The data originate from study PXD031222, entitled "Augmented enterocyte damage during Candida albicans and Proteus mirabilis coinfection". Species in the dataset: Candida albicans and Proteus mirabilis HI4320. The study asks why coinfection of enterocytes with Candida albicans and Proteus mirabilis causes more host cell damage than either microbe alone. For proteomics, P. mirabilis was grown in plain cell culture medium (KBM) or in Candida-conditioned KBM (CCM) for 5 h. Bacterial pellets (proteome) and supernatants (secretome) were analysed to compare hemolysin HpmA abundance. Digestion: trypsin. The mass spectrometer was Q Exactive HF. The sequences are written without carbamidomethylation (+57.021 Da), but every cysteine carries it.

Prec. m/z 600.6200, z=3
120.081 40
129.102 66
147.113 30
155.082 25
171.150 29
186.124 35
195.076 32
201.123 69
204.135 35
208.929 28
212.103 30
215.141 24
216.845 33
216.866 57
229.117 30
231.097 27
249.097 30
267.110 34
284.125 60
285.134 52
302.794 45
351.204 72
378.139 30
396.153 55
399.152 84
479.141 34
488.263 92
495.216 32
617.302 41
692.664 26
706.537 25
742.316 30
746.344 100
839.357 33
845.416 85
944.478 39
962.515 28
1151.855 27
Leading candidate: NPGEDITEVVEEHFGK
Confidence in the match: confident
Modified residues: none
Formula: C78H118N20O29
Calculated mass: 1798.8374 Da
Mass error: +0.5 ppm
Cleavages seen: 9 of 15
Source protein: Serine transporter (sdaC, B4ET11)
Protein's organism: Proteus mirabilis
Labelled peaks:
- Imm-F, 120.081
- y1-H2O, 129.102
- y1, 147.113
- y2-H2O, 186.124
- b2-NH3, 195.076
- y2, 204.135
- b2, 212.103
- int(PGE), 284.125
- y3, 351.204
- int(EEH-H2O), 378.139
- int(EEH), 396.153
- int(PGED), 399.152
- y4, 488.263
- y5, 617.302
- y6, 746.344
- y7, 845.416
- y8, 944.478